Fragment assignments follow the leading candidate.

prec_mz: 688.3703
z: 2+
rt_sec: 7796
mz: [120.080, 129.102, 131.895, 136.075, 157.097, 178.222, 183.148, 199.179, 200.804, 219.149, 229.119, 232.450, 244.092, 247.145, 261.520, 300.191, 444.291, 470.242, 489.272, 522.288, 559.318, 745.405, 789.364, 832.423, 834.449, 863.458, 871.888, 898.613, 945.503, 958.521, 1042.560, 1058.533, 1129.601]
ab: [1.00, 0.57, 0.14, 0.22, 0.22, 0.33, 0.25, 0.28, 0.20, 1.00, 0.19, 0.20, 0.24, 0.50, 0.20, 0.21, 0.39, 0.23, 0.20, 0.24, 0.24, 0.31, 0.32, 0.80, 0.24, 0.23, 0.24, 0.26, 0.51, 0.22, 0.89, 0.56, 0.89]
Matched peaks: 444.291 (y4), 559.318 (y5), 745.405 (y6), 832.423 (y7), 945.503 (y8), 1042.560 (y9), 1129.601 (y10), 247.145 (b2), 219.149 (a2), 129.102 (int. VG-CO), 157.097 (int. VG), 229.119 (int. DL), 120.080 (imm(F))
Proposed peptides: {"FVSPLSWDLVGR": "99%"}
Modified residues: none; Molecular formula: C65H98N16O17; Error: -2.6 ppm; Matched intensity: 60%; Observed mass: 1374.726 Da; Stretches of unproven order: F1-V2, L9-R12

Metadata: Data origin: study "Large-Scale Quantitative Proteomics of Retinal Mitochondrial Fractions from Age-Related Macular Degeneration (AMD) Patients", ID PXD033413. The sample under study is from Homo sapiens. Experimental condition: material: retinal pigment epithelium, organelle-enriched fraction; clinical group: early AMD (Minnesota Grading System stage 2). Proteins were subjected to digestion with trypsin. MS/MS acquired on Orbitrap Fusion Lumos.